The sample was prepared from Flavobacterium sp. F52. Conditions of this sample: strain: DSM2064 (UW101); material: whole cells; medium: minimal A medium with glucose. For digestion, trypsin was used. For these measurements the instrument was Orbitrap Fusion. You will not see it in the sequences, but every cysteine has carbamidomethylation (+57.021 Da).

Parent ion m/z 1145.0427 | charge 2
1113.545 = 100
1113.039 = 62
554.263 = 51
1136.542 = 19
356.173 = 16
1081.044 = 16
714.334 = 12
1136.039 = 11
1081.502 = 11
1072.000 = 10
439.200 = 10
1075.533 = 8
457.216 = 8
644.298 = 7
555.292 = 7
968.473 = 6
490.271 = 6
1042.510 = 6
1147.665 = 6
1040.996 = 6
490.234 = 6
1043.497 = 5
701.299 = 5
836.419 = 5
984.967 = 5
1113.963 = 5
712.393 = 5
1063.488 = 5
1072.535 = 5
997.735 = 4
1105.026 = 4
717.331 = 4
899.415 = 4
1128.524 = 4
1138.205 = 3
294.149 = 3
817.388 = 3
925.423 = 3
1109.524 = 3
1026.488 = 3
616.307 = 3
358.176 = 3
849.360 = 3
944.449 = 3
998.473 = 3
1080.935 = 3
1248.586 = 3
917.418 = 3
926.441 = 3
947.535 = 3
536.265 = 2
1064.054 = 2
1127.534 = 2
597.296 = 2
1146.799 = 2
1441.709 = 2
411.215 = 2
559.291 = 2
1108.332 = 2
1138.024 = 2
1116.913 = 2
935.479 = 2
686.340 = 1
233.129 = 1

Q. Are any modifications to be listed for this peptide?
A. Yes, the peptide has oxidation on M15 and oxidation on M18.

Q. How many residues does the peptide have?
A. Residue count: 19.

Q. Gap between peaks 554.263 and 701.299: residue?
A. Difference 147.036, in line with methionine (M) with oxidation (residue mass 147.035).

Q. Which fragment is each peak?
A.
y2 294.149
b3 356.173
y3-H2O 439.200
b4 457.216
y4 554.263
a6 686.340
y5 701.299
b6 714.334
b8-H2O 925.423
b17++ 998.473
y17++ 1040.996
b9 1042.510
b18-NH3++ 1063.488
b18++ 1072.000
y8 1075.533
y18++ 1109.524
p-CH4SO++ 1113.039
p-CH4SO++ M+1 1113.545
p-H2O++ 1136.039
p-NH3++ 1136.542
b13 1441.709

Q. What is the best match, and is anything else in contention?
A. AHFTWATQVGDKVFM[Oxidation]PYM[Oxidation]K 99%

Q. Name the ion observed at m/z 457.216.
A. m/z 457.216 = b4; the first 4 residues (AHFT), charge 1+.

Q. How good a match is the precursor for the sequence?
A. -2.2 ppm, based on a calculated m/z of 1145.0452.

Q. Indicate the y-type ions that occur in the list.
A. y2, y4, y5, y8, y17 and y18.